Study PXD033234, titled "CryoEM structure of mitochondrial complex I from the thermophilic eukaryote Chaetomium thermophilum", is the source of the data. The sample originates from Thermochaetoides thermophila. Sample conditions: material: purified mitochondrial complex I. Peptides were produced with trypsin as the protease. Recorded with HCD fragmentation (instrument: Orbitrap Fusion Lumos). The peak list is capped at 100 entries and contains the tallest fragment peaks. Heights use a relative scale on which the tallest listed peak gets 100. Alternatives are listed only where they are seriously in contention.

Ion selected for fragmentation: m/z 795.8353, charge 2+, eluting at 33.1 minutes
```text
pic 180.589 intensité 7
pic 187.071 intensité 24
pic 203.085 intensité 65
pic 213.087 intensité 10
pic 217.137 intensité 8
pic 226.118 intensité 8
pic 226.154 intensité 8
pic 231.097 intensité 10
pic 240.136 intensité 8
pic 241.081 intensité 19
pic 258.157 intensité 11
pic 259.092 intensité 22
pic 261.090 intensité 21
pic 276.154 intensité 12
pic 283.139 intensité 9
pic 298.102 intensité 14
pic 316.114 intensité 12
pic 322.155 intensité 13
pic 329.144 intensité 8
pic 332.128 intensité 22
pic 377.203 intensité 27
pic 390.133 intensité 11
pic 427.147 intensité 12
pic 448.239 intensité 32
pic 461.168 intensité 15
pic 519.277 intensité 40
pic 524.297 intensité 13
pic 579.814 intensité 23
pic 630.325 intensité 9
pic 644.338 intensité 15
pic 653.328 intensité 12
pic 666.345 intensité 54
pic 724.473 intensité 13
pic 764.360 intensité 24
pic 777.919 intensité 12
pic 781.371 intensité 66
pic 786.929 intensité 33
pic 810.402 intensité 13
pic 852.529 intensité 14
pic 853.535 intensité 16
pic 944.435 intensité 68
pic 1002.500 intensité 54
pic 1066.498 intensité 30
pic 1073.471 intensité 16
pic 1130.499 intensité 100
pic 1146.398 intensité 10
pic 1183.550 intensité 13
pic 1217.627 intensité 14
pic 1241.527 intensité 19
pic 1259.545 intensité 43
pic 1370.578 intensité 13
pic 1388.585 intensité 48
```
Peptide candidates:
* AMEEGEYDFAATEK (prob. 99%)
Chemical formula: C68H99N15O27S
Calculated monoisotopic mass: 1589.6556 Da
Precursor error: +0.3 ppm
Protein's organism: Chaetomium thermophilum
Order not fixed by the main ion series: A1-M2, E13-K14
Matched peaks: 276.154 = y2 | 377.203 = y3 | 448.239 = y4 | 519.277 = y5 | 666.345 = y6 | 781.371 = y7 | 944.435 = y8 | 1073.471 = y9 | 1130.499 = y10 | 1259.545 = y11 | 1388.585 = y12 | 203.085 = b2 | 332.128 = b3 | 461.168 = b4 | 1241.527 = y11-H2O | 1370.578 = y12-H2O | 187.071 = int. EG | 213.087 = int. TE-H2O | 231.097 = int. TE | 241.081 = int. EE-H2O | 259.092 = int. EE | 261.090 = int. ME | 298.102 = int. EEG-H2O | 316.114 = int. EEG | 390.133 = int. MEE